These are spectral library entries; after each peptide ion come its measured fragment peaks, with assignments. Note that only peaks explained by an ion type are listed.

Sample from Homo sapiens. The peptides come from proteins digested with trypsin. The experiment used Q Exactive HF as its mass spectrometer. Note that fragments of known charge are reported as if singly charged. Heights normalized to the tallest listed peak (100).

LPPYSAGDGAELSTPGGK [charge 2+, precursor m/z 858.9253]
129.102 3 y1-H2O
136.076 3 Imm-Y
147.113 3 y1
183.149 25 a2
204.134 2 y2
211.144 11 b2
348.155 2 internal PYS
358.176 4 internal PPY
358.208 30 y4
459.256 3 y5
540.283 2 b5-H2O
546.288 4 y6
629.330 1 b6
659.372 2 y7
916.473 9 y10
1058.480 2 b11
1088.518 8 y12
1159.557 6 y13
1246.587 9 y14
1409.650 2 y15
1506.707 36 y16
1585.744 2 y17-H2O
1603.759 100 y17
P(correct): 99%